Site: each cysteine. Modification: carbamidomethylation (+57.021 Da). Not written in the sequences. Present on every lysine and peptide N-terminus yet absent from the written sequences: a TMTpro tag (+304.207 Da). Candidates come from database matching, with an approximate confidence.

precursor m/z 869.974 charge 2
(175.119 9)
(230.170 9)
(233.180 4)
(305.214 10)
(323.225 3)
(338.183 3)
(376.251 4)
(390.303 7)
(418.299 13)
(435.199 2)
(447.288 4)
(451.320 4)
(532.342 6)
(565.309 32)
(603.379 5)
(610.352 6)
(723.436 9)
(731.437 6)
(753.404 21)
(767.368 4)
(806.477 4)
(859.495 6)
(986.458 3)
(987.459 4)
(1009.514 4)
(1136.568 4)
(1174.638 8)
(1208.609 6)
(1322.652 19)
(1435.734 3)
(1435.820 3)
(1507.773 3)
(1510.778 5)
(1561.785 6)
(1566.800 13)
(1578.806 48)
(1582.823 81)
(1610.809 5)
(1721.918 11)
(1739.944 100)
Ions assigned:
175.119	y1 +R
338.183	y2 +Y
565.309	y4 +LN
767.368	y6 +SD
1136.568	y9 +QQL
418.299	b1 +I
532.342	b2 +N
603.379	b3 +A
731.437	b4 +Q
859.495	b5 +Q
1174.638	b8 +LSD
435.199	y3-NH3
390.303	a1
305.214	tag ion
Best match: INAQQLSDLNYR
Probability correct: 99%
Other possibilities: none in contention
Modifications: only the fixed ones
Chemical formula: C69[13C]7H124N20[15N]2O24
Theoretical neutral mass: 1737.9334 Da
Backbone bonds with an ion: 9 of 11
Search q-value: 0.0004
Source protein: Nebulin-related-anchoring protein-like (LOC103055167, A0A9F2RCD1)
Protein positions: 497-508
Observed mass: 1737.933 Da
Stretches of unproven order: S7-D8, L9-N10

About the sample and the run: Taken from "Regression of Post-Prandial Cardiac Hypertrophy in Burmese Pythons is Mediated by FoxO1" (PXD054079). The sample was obtained from Python bivittatus. Sample conditions: material: heart ventricle tissue; mixed: pooled feeding timepoints (TMT multiplex). The peptides result from digestion with trypsin. The mass spectrometer was Q Exactive HF-X. Note that fragments of known charge are reported as if singly charged.